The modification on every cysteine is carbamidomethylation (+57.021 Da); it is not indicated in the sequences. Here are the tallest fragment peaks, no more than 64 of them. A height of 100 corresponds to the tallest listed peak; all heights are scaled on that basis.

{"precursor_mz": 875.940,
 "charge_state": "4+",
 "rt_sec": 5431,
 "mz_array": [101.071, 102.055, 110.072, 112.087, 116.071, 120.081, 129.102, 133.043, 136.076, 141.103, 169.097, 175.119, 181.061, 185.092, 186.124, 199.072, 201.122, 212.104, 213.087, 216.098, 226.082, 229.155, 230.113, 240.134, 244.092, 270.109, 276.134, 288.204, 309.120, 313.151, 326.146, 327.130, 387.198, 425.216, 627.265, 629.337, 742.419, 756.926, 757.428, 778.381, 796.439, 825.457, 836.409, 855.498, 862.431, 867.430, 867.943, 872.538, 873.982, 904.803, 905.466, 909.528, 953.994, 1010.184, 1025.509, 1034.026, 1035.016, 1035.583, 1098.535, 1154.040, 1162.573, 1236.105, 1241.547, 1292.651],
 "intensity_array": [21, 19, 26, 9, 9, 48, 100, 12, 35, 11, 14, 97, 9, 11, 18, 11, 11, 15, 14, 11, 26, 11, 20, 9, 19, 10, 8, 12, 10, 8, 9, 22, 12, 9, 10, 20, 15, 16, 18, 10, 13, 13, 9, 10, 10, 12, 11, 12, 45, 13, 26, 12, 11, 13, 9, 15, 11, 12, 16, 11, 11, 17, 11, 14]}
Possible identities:
- ENTQTTIKLFQECCPHSTDRVVLIGGKPDR via the M+1 peak	0.80
- ENTQ(+0.98)TTIKLFQECCPHSTDRVVLIGGKPDR	0.10
Species: Homo sapiens
Explained peaks, assuming the first:
175.119	y(1) +R
387.198	y(3) +PD
629.337	y(6) +GGK
742.419	y(7) +I
855.498	y(8) +L
756.926	y(14)^2+
825.457	y(15)^2+ +H
873.982	y(16)^2+ +P
953.994	y(17)^2+ +C
1034.026	y(18)^2+ +C
1098.535	y(19)^2+ +E
1162.573	y(20)^2+ +Q
1236.105	y(21)^2+ +F
1292.651	y(22)^2+ +L
904.803	y(23)^3+ +K
244.092	b(2) +EN
1025.509	y(18)-17^2+
1154.040	y(20)-17^2+
226.082	b(2)-18
327.130	b(3)-18
102.055	a(1)
216.098	a(2)
185.092	int. PD-28
186.124	int. GK
212.104	int. TQ-18
213.087	int. PD
230.113	int. TQ
276.134	int. FQ
326.146	int. HST
101.071	Imm-Q
110.072	Imm-H
112.087	Imm-R-17
120.081	Imm-F
133.043	Imm-C(cam)
757.428	y(14)^2+ isotope

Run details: The analysed material came from Homo sapiens. The sample: material: peripheral blood mononuclear cells; treatment: inflammatory stimulation plus dexamethasone; extract: nuclear proteins; method: Q Exactive LC-MS/MS. The protein sample was treated with trypsin for digestion. Frag. method: HCD.